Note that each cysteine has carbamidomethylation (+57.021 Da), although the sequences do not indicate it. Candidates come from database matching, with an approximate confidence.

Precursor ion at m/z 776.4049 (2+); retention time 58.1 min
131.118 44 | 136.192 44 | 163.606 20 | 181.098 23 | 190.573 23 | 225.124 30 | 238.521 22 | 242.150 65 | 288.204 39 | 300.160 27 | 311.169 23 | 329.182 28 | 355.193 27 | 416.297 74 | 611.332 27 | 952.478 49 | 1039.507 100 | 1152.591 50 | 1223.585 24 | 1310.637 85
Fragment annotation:
225.124 b2-NH3
242.150 b2
311.169 b3-H2O
329.182 b3
416.297 y3
952.478 y7
1039.507 y8
1152.591 y9
Best candidate: IQSALSYEEDLRK
Match confidence: very strong
PTMs: none
Elemental formula: C67H110N18O24
Share of listed intensity explained: 51%
Bond coverage: 6 of 12
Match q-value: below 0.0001
Protein: Glycine--tRNA ligase beta subunit (glyS, Q04JM8)
Position in protein: 196-208
Organism: Streptococcus pneumoniae
Neutral mass: 1550.795 Da

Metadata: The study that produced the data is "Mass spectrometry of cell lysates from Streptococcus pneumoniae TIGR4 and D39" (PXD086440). Species listed for the study: Streptococcus pneumoniae TIGR4 and Streptococcus pneumoniae D39. Conditions of this sample: strain: D39; genotype: wild type; material: cell lysate; extract: size-exclusion fractions 4-5, >10 kDa, SDS-PAGE band. Digestion of the proteins employed trypsin. Spectra were acquired on Q Exactive HF.